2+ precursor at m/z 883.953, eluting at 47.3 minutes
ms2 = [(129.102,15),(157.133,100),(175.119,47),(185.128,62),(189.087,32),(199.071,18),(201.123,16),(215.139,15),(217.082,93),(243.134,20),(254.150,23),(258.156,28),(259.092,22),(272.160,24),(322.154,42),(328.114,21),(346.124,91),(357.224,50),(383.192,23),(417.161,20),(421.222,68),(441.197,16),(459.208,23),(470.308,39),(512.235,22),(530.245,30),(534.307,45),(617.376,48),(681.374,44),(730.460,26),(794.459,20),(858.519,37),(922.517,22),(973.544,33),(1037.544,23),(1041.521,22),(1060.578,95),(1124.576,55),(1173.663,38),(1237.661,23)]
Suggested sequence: AISEELSDQLFIVM(ox)R
Conf.: almost certain
Elemental formula: C77H127N19O26S
Calculated monoisotopic mass: 1765.8920 Da
Bond coverage: 12 of 14
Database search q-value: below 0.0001
Protein: Phospho-2-dehydro-3-deoxyheptonate aldolase (aroF, B6EGC3)
Residues: 79-93
Protein's organism: Aliivibrio salmonicida
Order not shown by the fragments: A1-I2
Fragment assignments:
157.133: a2
175.119: y1
185.128: b2
189.087: SE-28 internal
199.071: SE-18 internal
201.123: IS internal
215.139: EL-28 internal
217.082: SE internal
243.134: EL internal
254.150: b3-18
258.156: y2-64
259.092: EE internal
272.160: b3
322.154: y2
328.114: SEE-18 internal
346.124: SEE internal
357.224: y3-64
383.192: b4-18
421.222: y3
459.208: ISEE internal
470.308: y4-64
512.235: b5-18
530.245: b5
534.307: y4
617.376: y5-64
681.374: y5
730.460: y6-64
794.459: y6
858.519: y7-64
922.517: y7
973.544: y8-64
1037.544: y8
1060.578: y9-64
1124.576: y9
1173.663: y10-64
1237.661: y10

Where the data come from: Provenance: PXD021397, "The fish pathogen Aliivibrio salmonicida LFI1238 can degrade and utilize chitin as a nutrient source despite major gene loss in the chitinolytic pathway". Sampled organism(s): Aliivibrio salmonicida LFI1238. The sample: strain: LFI1238; medium: minimal medium with 1% beta-chitin as sole carbon source; time: mid-exponential phase. The proteins were cleaved with trypsin. Run on Q Exactive, fragmented with HCD.